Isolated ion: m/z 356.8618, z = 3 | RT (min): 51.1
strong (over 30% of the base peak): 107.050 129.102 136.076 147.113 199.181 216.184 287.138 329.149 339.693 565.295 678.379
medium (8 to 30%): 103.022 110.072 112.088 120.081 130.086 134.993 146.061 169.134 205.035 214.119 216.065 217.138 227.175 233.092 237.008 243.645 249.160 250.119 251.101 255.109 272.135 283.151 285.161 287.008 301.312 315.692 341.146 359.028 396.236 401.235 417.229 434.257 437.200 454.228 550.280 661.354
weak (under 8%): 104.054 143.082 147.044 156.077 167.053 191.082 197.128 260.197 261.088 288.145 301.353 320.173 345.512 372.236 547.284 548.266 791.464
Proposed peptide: NYILMRMK
How sure: 99%
Error: +1.5 ppm; Share of listed intensity explained: 51%; Backbone bonds with an ion: 5 of 7; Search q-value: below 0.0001; Precursor neutral mass: 1067.564 Da; Residues whose order the peaks leave open: N1-Y2, R6-M7
Fragment assignments: 339.693 y5++, 565.295 y4, 678.379 y5, 136.076 imm Y, 199.181 int IL-CO, 147.113 y1, 129.102 y1-H2O, 250.119 a2, 130.086 y1-NH3, 283.151 y4++, 434.257 y3, 396.236 y6++, 227.175 int IL, 112.088 imm R-NH3, 401.235 int LMR, 417.229 y3-NH3, 661.354 y5-NH3, 547.284 y4-H2O, 261.088 b2-NH3, 791.464 y6, 104.054 imm M, 548.266 y4-NH3

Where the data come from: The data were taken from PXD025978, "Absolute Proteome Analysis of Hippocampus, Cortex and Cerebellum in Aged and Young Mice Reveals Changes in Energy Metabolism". Organism: Mus musculus. Sample conditions: strain: C57BL/10J; extract: SDS lysate, MED FASP LysC and trypsin digest. The digesting enzyme was trypsin. Instrument: Q Exactive HF; fragmentation: HCD.